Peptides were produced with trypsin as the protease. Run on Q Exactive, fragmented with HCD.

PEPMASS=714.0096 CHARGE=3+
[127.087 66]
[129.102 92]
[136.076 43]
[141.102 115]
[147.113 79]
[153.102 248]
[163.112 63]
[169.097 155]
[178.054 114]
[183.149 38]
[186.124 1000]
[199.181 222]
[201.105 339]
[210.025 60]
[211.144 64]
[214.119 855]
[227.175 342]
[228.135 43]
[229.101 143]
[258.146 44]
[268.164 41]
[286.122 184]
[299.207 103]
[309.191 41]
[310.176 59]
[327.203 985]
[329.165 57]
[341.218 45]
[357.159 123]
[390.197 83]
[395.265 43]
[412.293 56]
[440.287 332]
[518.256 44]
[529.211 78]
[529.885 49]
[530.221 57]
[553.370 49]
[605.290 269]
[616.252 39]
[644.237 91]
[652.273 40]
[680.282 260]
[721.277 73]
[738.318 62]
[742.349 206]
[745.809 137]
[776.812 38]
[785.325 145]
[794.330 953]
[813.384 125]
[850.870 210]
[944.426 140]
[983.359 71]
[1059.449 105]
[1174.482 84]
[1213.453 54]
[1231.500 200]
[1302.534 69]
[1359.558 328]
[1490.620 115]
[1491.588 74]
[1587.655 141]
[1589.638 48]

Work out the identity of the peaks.
147.113: y1; 390.197: y3; 518.256: y4; 605.290: y5; 742.349: y6; 813.384: y7; 944.426: y8; 1059.449: y9; 1174.482: y10; 1231.500: y11; 616.252: y11++; 1302.534: y12; 1359.558: y13; 680.282: y13++; 1490.620: y14; 745.809: y14++; 1587.655: y15; 794.330: y15++; 850.870: y16++; 214.119: b2; 327.203: b3; 440.287: b4; 553.370: b5; 129.102: y1-H2O; 258.146: y2-H2O; 785.325: y15-H2O++; 309.191: b3-H2O; 310.176: b3-NH3; 186.124: a2; 299.207: a3; 412.293: a4; 183.149: LP-CO internal; 199.181: LL-CO internal; 201.105: PM-CO internal; 211.144: LP internal; 227.175: LL internal; 229.101: PM internal; 286.122: PMG internal; 357.159: PMGA internal; 529.211: PMGAGD internal

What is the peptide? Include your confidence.
#1 NVLLLPMGAGDDMAHSQNEK (prob. 0.99)

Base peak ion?
The peak at m/z 186.124 is the ion a2, which here means the first 2 residues (NV), charge 1+, minus CO.

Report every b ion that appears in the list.
b2, b3, b4 and b5.